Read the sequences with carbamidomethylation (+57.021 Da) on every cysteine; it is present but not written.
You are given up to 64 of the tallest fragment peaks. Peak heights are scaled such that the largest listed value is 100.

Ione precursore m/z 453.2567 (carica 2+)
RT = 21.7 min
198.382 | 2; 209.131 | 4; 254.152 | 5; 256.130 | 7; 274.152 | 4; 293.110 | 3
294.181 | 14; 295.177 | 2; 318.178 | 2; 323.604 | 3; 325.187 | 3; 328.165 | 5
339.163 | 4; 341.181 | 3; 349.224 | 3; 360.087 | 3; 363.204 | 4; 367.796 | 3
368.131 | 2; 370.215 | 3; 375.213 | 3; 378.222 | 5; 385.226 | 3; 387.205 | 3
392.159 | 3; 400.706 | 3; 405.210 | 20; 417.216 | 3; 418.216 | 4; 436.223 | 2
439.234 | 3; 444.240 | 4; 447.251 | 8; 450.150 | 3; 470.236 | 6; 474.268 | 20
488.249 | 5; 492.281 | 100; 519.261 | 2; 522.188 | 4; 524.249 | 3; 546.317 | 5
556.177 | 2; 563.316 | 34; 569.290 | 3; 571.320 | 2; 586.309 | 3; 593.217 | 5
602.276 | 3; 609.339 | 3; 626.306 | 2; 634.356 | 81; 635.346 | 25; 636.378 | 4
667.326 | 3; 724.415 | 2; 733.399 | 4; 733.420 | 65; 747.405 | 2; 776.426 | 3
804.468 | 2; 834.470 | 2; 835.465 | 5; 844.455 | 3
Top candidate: ATVAAPTFK (99%)
Modified residues: none | Formula: C42H68N10O12 | Precursor mass error: -3.3 ppm | Explained intensity: 59% | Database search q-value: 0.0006 | Observed mass: 904.499 Da | Residues whose order the peaks leave open: P6-T7, F8-K9
Peak labels: b3-H2O (254.152), y2 (294.181), b4-H2O (325.187), internal AAPT (341.181), y4-H2O (474.268), y4 (492.281), y5 (563.316), y6 (634.356), y7 (733.420), y8 (834.470)

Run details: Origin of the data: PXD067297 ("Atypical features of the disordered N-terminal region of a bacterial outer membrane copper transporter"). Sampled organism(s): Caulobacter vibrioides NA1000. Recorded for this sample: strain: NA1000; medium: PYE. Protease for the digest: trypsin. The experiment used timsTOF Pro as its mass spectrometer.